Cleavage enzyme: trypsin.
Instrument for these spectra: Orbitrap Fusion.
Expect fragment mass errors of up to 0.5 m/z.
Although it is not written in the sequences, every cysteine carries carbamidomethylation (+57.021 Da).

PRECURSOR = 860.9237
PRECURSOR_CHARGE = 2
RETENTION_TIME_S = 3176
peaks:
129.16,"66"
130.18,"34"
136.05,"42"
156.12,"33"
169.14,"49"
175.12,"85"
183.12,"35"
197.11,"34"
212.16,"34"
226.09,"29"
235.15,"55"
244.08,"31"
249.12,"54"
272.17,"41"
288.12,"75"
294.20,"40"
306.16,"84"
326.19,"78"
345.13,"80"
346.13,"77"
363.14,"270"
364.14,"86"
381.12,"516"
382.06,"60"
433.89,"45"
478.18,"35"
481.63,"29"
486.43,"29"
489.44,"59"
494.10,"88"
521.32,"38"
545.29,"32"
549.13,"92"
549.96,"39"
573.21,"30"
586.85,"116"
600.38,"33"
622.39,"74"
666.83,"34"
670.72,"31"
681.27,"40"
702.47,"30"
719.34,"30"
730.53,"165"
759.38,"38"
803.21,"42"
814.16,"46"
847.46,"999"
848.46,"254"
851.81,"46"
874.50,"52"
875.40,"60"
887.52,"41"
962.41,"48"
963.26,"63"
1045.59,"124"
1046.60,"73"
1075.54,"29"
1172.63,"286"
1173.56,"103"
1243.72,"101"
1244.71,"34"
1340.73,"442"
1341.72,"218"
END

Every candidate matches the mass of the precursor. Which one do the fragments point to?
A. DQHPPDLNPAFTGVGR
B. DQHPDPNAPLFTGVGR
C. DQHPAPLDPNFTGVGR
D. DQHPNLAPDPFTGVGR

C

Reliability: 0.99
Peak assignments:
ion	m/z
y8	847.46
b3	381.12
y13	1340.73
y11	1172.63
b3-H2O	363.14
y8 iso1	848.46
y13 iso1	1341.72
y14-H2O(2+)	730.53
y11(2+)	586.85
y11 iso1	1173.56
y12	1243.72
b5	549.13
y1	175.12
y12(2+)	622.39
b3 iso1	382.06
y5	489.44
b8	874.50
y9	962.41
b5 iso1	549.96
a5	521.32
b7	759.38
b4	478.18
y12 iso1	1244.71
b2	244.08
y10	1075.54
b2-H2O	226.09